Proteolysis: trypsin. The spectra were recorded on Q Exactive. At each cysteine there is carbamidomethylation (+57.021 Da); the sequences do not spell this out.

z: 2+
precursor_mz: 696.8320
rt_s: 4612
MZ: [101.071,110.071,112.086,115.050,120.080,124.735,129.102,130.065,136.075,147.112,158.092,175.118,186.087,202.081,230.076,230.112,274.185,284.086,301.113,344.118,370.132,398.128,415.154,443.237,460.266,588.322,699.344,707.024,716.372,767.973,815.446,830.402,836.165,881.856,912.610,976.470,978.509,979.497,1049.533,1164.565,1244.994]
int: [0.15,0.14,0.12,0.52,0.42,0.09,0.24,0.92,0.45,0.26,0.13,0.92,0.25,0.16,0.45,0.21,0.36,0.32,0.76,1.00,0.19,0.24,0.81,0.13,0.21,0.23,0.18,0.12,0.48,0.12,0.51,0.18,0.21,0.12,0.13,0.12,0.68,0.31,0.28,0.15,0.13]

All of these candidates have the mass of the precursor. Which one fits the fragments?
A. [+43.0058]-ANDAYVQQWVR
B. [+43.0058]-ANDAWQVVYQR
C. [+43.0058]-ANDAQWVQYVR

A
Counting the matched b and y ions gives 12 for A, 7 for B and 8 for C.

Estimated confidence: very likely
Peak identities: y1 175.118, y2 274.185, y3 460.266, y4 588.322, y5 716.372, y6 815.446, y7 978.509, y8 1049.533, y9 1164.565, b1 115.050, b3 344.118, b4 415.154, y1-NH3 158.092, y3-NH3 443.237, y5-NH3 699.344, b4-NH3 398.128, ND-CO internal 202.081, ND internal 230.076, NDA internal 301.113, immonium Q 101.071, immonium R-NH3 112.086, immonium Y 136.075